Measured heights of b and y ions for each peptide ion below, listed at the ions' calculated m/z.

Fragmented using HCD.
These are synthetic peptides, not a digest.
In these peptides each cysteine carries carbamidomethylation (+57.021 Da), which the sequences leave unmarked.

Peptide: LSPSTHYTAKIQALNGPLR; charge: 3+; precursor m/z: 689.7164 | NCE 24
(175.119,16.4%) <y1>
(201.123,34.5%) <b2>
(434.754,5.2%) <y8²⁺>
(442.277,14.2%) <y4>
(486.256,3.7%) <b5>
(491.296,8.6%) <y9²⁺>
(543.783,5.0%) <b10²⁺>
(555.343,4.3%) <y10²⁺>
(556.320,25.7%) <y5>
(590.862,3.1%) <y11²⁺>
(600.325,15.7%) <b11²⁺>
(641.385,13.4%) <y12²⁺>
(664.354,9.2%) <b12²⁺>
(669.404,24.9%) <y6>
(699.872,11.7%) <b13²⁺>
(722.917,28.3%) <y13²⁺>
(740.441,29.2%) <y7>
(756.414,10.9%) <b14²⁺>
(786.378,3.6%) <b7>
(791.447,28.9%) <y14²⁺>
(841.970,17.1%) <y15²⁺>
(868.500,23.6%) <y8>
(885.487,12.8%) <y16²⁺>
(934.013,100.0%) <y17²⁺>
(958.463,6.1%) <b9>
(977.529,11.5%) <y18²⁺>
(981.584,10.0%) <y9>
(1086.558,6.7%) <b10>

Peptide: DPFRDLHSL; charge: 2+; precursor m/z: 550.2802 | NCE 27
(110.071,10.5%) <imm. H>
(132.102,2.4%) <y1>
(213.087,1.1%) <b2>
(219.134,13.2%) <y2>
(356.193,6.4%) <y3>
(441.217,30.8%) <b7²⁺>
(444.240,1.7%) <y7²⁺>
(469.277,6.5%) <y4>
(484.733,26.0%) <b8²⁺>
(492.767,100.0%) <y8²⁺>
(516.257,8.8%) <b4>
(584.304,1.1%) <y5>
(631.283,13.9%) <b5>
(740.405,1.5%) <y6>
(744.367,17.7%) <b6>
(881.426,8.5%) <b7>
(887.473,1.9%) <y7>

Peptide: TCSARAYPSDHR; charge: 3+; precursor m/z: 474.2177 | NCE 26
(175.119,4.0%) <y1>
(262.086,18.8%) <b2>
(306.148,22.7%) <y5²⁺>
(312.178,40.1%) <y2>
(324.150,3.2%) <b6²⁺>
(405.682,12.5%) <b7²⁺>
(427.205,3.7%) <y3>
(454.208,8.0%) <b8²⁺>
(536.768,6.5%) <y9²⁺>
(580.284,100.0%) <y10²⁺>
(611.290,35.2%) <y5>
(647.293,10.8%) <b6>
(660.299,31.2%) <y11²⁺>
(810.356,16.9%) <b7>

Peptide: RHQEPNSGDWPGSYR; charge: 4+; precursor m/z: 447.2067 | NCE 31
(175.119,18.1%) <y1>
(211.617,5.3%) <b3²⁺>
(276.138,11.1%) <b4²⁺>
(290.148,70.7%) <y5²⁺>
(294.167,17.4%) <b2>
(324.664,6.2%) <b5²⁺>
(338.182,5.0%) <y2>
(381.686,17.3%) <b6²⁺>
(383.188,2.9%) <y6²⁺>
(422.226,14.8%) <b3>
(425.214,23.9%) <y3>
(453.712,6.1%) <b8²⁺>
(482.236,90.4%) <y4>
(511.226,44.8%) <b9²⁺>
(551.268,57.1%) <b4>
(579.289,100.0%) <y5>
(604.266,4.8%) <b10²⁺>
(648.321,3.1%) <b5>
(762.364,7.5%) <b6>
(765.368,4.8%) <y6>
(906.418,3.0%) <b8>
(1021.445,31.4%) <b9>

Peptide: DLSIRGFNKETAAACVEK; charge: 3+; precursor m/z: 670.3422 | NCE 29
(147.113,38.8%) <y1>
(229.118,25.8%) <b2>
(276.155,17.6%) <y2>
(316.150,5.6%) <b3>
(375.224,9.0%) <y3>
(425.210,3.2%) <y8²⁺>
(516.285,4.8%) <b9²⁺>
(535.254,17.8%) <y4>
(553.779,9.8%) <y10²⁺>
(580.807,85.4%) <b10²⁺>
(585.336,10.4%) <b5>
(606.292,27.0%) <y5>
(631.330,23.6%) <b11²⁺>
(666.849,7.1%) <b12²⁺>
(677.329,43.8%) <y6>
(702.367,6.5%) <b13²⁺>
(737.886,9.0%) <b14²⁺>
(748.366,49.8%) <y7>
(789.425,19.0%) <b7>
(817.901,13.8%) <b15²⁺>
(847.438,7.5%) <y15²⁺>
(849.413,100.0%) <y8>
(867.436,4.6%) <b16²⁺>
(890.954,43.6%) <y16²⁺>
(903.468,41.6%) <b8>
(931.957,6.2%) <b17²⁺>
(978.456,37.1%) <y9>
(1031.563,17.1%) <b9>
(1160.606,6.6%) <b10>

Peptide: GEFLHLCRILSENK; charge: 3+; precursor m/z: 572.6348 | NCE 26
(147.113,8.4%) <y1>
(187.071,19.2%) <b2>
(261.156,25.9%) <y2>
(334.140,31.3%) <b3>
(430.253,1.6%) <y7²⁺>
(477.230,3.4%) <y4>
(507.253,8.4%) <b8²⁺>
(510.269,19.1%) <y8²⁺>
(563.795,19.8%) <b9²⁺>
(566.811,33.4%) <y9²⁺>
(584.283,8.5%) <b5>
(590.314,6.1%) <y5>
(620.337,14.0%) <b10²⁺>
(635.340,100.0%) <y10²⁺>
(663.853,8.7%) <b11²⁺>
(691.882,47.7%) <y11²⁺>
(697.367,6.5%) <b6>
(703.398,2.8%) <y6>
(728.374,32.5%) <b12²⁺>
(765.417,55.4%) <y12²⁺>
(785.396,19.8%) <b13²⁺>

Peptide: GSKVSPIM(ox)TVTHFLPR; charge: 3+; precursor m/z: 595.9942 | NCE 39
(145.061,6.3%) <b2>
(175.119,32.7%) <y1>
(193.132,4.3%) <y3²⁺>
(272.172,60.2%) <y2>
(273.156,13.8%) <b3>
(278.658,3.0%) <b6²⁺>
(335.195,20.0%) <y5²⁺>
(335.200,20.0%) <b7²⁺>
(372.224,40.0%) <b4>
(385.256,28.2%) <y3>
(385.719,9.4%) <y6²⁺>
(408.718,3.1%) <b8²⁺>
(435.253,4.3%) <y7²⁺>
(459.256,19.5%) <b5>
(485.777,4.2%) <y8²⁺>
(532.324,69.4%) <y4>
(556.309,8.5%) <b6>
(559.295,16.3%) <y9²⁺>
(559.300,16.3%) <b11²⁺>
(615.837,4.8%) <y10²⁺>
(664.363,21.9%) <y11²⁺>
(669.383,71.3%) <y5>
(669.393,71.3%) <b7>
(701.363,2.6%) <b13²⁺>
(707.879,13.5%) <y12²⁺>
(757.413,2.7%) <y13²⁺>
(770.431,100.0%) <y6>
(869.499,40.0%) <y7>
(917.476,4.4%) <b9>
(970.547,61.5%) <y8>
(1117.582,17.8%) <y9>
(1117.592,17.8%) <b11>
(1230.666,5.2%) <y10>
(1327.719,2.7%) <y11>

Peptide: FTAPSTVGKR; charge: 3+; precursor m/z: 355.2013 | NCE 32
(175.119,30.7%) <y1>
(249.123,5.8%) <b2>
(280.679,2.8%) <y5²⁺>
(303.214,3.0%) <y2>
(324.195,6.9%) <y6²⁺>
(360.235,32.9%) <y3>
(372.722,83.8%) <y7²⁺>
(408.240,7.0%) <y8²⁺>
(459.304,30.0%) <y4>
(560.352,46.3%) <y5>
(647.383,100.0%) <y6>
(744.436,50.4%) <y7>

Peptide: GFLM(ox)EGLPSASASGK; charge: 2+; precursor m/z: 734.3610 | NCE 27
(147.113,0.8%) <y1>
(204.134,3.0%) <y2>
(205.097,8.1%) <b2>
(291.166,5.3%) <y3>
(318.181,13.7%) <b3>
(352.682,0.4%) <y8²⁺>
(362.203,3.6%) <y4>
(449.235,6.2%) <y5>
(465.217,8.2%) <b4>
(520.273,3.1%) <y6>
(575.774,11.0%) <y12²⁺>
(594.259,4.6%) <b5>
(607.305,3.0%) <y7>
(632.316,12.9%) <y13²⁺>
(651.281,5.2%) <b6>
(704.357,100.0%) <y8>
(705.850,1.1%) <y14²⁺>
(764.365,12.9%) <b7>
(817.441,8.1%) <y9>
(861.417,0.6%) <b8>
(874.463,31.0%) <y10>
(948.450,0.3%) <b9>
(1003.505,24.2%) <y11>
(1019.487,0.7%) <b10>
(1106.519,0.3%) <b11>
(1150.541,10.9%) <y12>
(1177.556,0.3%) <b12>
(1263.625,1.3%) <y13>

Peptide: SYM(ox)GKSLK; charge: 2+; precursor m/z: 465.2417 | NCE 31
(147.113,36.5%) <y1>
(251.103,36.7%) <b2>
(260.197,7.2%) <y2>
(340.194,26.8%) <y6²⁺>
(347.229,21.5%) <y3>
(398.138,5.0%) <b3>
(421.726,33.2%) <y7²⁺>
(455.159,1.3%) <b4>
(475.324,4.6%) <y4>
(532.345,68.8%) <y5>
(583.254,1.9%) <b5>
(670.286,5.3%) <b6>
(679.381,100.0%) <y6>
(783.371,4.6%) <b7>
(842.444,1.4%) <y7>